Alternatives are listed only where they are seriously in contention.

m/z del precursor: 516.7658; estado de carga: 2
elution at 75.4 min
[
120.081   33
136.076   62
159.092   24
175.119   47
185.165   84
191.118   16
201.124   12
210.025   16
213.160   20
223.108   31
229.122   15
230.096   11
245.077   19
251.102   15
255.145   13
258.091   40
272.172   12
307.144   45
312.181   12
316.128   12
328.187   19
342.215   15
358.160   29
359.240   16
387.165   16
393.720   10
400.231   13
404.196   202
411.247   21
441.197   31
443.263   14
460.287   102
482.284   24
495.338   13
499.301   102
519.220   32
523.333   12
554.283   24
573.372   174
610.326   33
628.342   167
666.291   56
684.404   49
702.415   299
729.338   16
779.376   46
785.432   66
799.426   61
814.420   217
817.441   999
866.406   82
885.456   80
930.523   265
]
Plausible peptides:
1) FAWEVQPR (confident, 99%)
Chemical formula: C49H69N13O12
Monoisotopic mass: 1031.5189 Da
Share of listed intensity explained: 20%
Bond coverage: 7 of 7
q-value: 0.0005
Source protein: Mitochondrial pyruvate carrier (CHLRE_02g113100v5, A8I311)
Peak identities:
F immonium 120.081
W immonium 159.092
y1 175.119
a2 191.118
y2-NH3 255.145
y2 272.172
y3 400.231
y4 499.301
y5-H2O 610.326
y5 628.342
y6 814.420
y7 885.456
Further peaks fit a co-eluting peptide: VLDELTLAR, charge 2, m/z 515.30; its peaks: b2 213.160, b3 328.187, y3 359.240, y4 460.287, y5 573.372, y6 702.415, y7 817.441, y8 930.523

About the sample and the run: Sample from Chlamydomonas reinhardtii. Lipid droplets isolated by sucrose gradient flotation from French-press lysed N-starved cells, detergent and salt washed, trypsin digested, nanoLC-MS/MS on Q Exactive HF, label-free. Sample conditions: material: isolated lipid droplets; treatment: nitrogen starvation; genotype: abhd1-1 knockout. Digestion of the proteins employed trypsin. Measurements were performed with Q Exactive HF as the instrument.